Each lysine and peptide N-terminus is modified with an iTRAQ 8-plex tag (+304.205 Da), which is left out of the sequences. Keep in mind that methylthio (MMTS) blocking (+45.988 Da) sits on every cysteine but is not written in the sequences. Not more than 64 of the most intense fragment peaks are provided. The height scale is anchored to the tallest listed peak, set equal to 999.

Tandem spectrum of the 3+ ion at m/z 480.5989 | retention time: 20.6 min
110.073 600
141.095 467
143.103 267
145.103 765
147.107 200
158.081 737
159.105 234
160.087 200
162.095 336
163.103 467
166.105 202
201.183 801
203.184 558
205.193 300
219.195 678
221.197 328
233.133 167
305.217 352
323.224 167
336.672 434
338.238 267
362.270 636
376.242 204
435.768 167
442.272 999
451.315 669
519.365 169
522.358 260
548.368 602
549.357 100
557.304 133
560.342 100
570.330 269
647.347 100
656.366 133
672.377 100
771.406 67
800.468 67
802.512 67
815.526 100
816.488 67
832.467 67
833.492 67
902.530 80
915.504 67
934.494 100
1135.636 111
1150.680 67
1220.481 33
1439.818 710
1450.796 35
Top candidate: HDDVM[+15.9949]AK (confidence 0.99)
Formula: C47[13C]14H102N16[15N]2O19S
Calculated monoisotopic mass: 1438.7700 Da
Share of listed intensity explained: 24%
Bonds covered: 6 of 6
From protein: 26S proteasome non-ATPase regulatory subunit 1 (PSMD1, Q99460)
Position in protein: 721-727
Protein's organism: Homo sapiens
Precursor neutral mass: 1438.775 Da
Order taken from the database: none
Peak labels: 110.073 is imm H; 305.217 is tag ion; 336.672 is b3++; 442.272 is b1+; 451.315 is y1+; 522.358 is y2+; 557.304 is b2+; 771.406 is b4+

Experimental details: The sample was sourced from Homo sapiens. Experimental condition: strain: Calu-3; material: cells. Cleaved with trypsin. These spectra were measured on TripleTOF 5600.